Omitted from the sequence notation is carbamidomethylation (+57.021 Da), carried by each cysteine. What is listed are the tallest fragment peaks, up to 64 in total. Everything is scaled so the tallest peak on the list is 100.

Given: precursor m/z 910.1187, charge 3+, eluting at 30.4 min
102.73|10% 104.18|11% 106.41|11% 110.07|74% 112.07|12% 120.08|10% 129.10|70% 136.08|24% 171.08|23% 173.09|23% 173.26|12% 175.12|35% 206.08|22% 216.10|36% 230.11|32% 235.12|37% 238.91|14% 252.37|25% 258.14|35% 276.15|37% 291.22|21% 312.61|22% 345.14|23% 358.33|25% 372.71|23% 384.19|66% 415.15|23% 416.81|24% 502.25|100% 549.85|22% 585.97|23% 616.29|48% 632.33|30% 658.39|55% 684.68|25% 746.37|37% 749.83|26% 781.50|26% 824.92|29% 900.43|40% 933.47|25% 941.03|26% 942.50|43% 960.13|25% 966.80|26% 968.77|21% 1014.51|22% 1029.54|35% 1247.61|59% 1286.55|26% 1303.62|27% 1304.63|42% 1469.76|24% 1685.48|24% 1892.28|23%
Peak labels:
ion	m/z
y2	276.15
y4	502.25
y5	616.29
y7	900.43
y10	1247.61
b2	216.10
b3	345.14
y1-H2O	129.10
y2-H2O	258.14
b4-NH3	415.15
internal-PHLFH	632.33
internal-PHLFHN	746.37
H immonium	110.07
F immonium	120.08
Peptide: QSESLLTKNDVHEPHLFHNPEEK (probable)
Calculated monoisotopic mass: 2727.3253 Da; Error: +3.3 ppm; Intensity explained: 37%; Bond coverage: 7 of 22; Residues the ladder does not order: Q1-S2, S4-E13, P14-L16, F17-H18, P20-E21, E22-K23

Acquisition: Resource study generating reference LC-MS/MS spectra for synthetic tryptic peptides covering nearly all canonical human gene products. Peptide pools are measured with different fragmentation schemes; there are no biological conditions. Conditions of this sample: run type: standard. Fragmentation type: HCD. The sample consists of synthetic peptides.